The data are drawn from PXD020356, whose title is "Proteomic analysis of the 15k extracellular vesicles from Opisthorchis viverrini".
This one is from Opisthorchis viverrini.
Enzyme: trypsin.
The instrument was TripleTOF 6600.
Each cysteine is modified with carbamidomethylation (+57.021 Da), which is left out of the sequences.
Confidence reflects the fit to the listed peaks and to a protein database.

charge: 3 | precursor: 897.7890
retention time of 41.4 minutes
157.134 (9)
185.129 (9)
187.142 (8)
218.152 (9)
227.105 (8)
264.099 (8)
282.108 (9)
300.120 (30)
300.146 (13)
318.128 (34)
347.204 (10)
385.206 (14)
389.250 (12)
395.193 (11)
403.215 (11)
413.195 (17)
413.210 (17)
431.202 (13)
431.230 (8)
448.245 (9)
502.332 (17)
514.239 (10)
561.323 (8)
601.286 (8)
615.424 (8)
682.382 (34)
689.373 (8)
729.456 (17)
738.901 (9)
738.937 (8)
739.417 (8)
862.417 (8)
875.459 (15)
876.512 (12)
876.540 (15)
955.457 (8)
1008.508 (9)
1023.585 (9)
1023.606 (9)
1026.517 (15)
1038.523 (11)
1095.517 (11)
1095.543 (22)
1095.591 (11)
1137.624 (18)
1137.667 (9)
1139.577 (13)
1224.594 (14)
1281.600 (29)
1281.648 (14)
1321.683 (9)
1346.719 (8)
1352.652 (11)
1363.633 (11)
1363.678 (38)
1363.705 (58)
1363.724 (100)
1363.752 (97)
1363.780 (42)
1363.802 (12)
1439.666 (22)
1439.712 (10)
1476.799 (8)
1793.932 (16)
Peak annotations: {"int. DSP": 300.120, "y11": 1281.600, "y9": 1095.543, "y13": 1439.666, "b11": 1026.517, "y7": 875.459, "y10": 1224.594, "b12": 1139.577, "y8": 1038.523, "y12": 1352.652, "a2": 157.134, "b2": 185.129, "y2": 218.152, "y4": 448.245, "b11-H2O": 1008.508, "int. DSP-H2O": 282.108, "b14-H2O": 1321.683, "y5": 561.323, "b10": 955.457, "b6": 601.286, "y6": 689.373}
Candidate sequences:
1) ALDVDSPLGSALLSAGEGYWQLTEAK, 0.99
Modified residues: none | Elemental formula: C120H187N29O41 | Error: +0.5 ppm | Intensity explained: 25% | Cleavages seen: 16 of 25 | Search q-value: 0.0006 | From protein: SH3 domain protein (T265_04098, A0A074ZTW5) | Location: 195-220 | Organism: Opisthorchis viverrini | Neutral mass: 2690.345 Da | Residues the ladder does not order: A1-L2, D3-S6, P7-S10, T23-E24, A25-K26